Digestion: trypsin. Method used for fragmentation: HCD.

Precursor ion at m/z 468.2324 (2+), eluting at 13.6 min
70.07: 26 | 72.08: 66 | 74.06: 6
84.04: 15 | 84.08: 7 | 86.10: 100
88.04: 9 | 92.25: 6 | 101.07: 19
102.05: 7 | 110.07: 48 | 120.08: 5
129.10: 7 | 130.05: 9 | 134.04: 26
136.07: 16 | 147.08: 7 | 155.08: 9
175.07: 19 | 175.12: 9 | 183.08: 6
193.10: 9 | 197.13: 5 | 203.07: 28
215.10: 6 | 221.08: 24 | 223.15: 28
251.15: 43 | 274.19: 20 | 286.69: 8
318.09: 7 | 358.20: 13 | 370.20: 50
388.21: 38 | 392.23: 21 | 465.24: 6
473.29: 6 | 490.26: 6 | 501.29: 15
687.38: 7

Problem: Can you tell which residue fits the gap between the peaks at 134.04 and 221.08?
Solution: That is a gap of 87.04, so it matches serine (S) (residue mass 87.03).

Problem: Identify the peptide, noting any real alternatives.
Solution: HLHIVDSD - 98%

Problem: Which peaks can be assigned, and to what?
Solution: {"72.08": "V immonium", "86.10": "L/I immonium", "88.04": "D immonium", "110.07": "H immonium", "134.04": "y1", "203.07": "y2-H2O", "215.10": "int. VD", "221.08": "y2", "223.15": "a2", "251.15": "b2", "318.09": "y3-H2O", "358.20": "b6^2+", "370.20": "b3-H2O", "388.21": "b3", "465.24": "int. HIVD", "473.29": "a4", "501.29": "b4"}

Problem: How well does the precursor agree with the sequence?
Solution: Theoretical m/z = 468.2327, thus error = -0.6 ppm.